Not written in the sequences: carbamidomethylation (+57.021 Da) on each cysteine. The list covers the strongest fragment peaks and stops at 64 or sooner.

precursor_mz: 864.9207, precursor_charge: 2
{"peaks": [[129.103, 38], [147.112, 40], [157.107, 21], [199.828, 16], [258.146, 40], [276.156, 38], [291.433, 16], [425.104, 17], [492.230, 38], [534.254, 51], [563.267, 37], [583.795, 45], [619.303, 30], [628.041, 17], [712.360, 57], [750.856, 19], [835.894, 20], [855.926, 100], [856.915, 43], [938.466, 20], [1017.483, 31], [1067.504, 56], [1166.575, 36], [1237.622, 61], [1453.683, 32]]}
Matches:
1) RPEVTEPEEVASEEK (high)
Precursor error: +3.2 ppm | Intensity explained: 82% | Bonds covered: 7 of 14 | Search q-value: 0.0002 | From protein: Monocarboxylate transporter 4 (Slc16a3, P57787) | Residues: 419-433 | Neutral mass: 1727.827 Da
Explained peaks: 855.926: precursor-H2O²⁺ | 1237.622: b11 | 712.360: b6 | 1067.504: b9 | 534.254: b9²⁺ | 583.795: b10²⁺ | 147.112: y1 | 258.146: y2-H2O | 276.156: y2 | 492.230: y4 | 129.103: y1-H2O | 563.267: y5 | 1166.575: b10 | 1453.683: b13 | 1017.483: y9 | 619.303: b11²⁺ | 938.466: b8

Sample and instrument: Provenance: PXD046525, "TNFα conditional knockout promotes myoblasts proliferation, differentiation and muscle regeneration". The material is from Mus musculus. Digestion enzyme: trypsin. Instrument and fragmentation method: Orbitrap Exploris 480, HCD.